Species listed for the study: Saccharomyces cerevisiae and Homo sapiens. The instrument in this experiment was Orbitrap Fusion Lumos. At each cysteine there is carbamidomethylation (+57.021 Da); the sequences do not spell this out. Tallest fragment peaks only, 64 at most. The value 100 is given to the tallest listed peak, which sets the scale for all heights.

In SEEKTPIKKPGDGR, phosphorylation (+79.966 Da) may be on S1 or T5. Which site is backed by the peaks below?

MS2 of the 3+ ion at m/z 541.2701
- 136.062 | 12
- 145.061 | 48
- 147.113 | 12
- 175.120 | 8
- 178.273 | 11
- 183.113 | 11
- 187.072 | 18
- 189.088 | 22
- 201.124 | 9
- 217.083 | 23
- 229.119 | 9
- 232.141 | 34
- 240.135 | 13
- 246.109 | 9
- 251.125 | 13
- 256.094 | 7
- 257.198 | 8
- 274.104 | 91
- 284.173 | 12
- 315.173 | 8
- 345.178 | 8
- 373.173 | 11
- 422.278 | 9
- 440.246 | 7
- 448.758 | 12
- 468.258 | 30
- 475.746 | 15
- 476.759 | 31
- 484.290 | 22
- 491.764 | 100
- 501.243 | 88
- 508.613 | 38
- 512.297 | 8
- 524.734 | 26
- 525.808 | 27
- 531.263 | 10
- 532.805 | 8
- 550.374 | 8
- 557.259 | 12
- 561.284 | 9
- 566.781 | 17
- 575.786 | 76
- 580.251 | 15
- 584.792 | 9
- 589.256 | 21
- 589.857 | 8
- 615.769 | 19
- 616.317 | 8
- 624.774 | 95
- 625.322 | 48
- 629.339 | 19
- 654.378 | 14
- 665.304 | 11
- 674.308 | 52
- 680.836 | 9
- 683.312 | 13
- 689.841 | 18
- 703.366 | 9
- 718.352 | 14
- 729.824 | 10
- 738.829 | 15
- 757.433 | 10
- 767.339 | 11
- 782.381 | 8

What is seen for b2+ at 217.083 and y12++ at 703.366 fits T5 and does not fit S1. T5 carries the modification: SEEKT[+79.9663]PIKKPGDGR.

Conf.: 99%
Assignments: y5+ at 501.243, p-H3PO4+++ at 508.613, y2+ at 232.141, y10-H3PO4++ at 525.808, b2+ at 217.083, y9++ at 484.290, a2+ at 189.088, y6+ at 629.339, y12-H3PO4++ at 654.378, y5++ at 251.125, b5-H3PO4+ at 557.259, y7+ at 757.433, b9++ at 561.284, y12++ at 703.366, y11-H3PO4++ at 589.857, y1+ at 175.120, y6++ at 315.173, b9-H3PO4++ at 512.297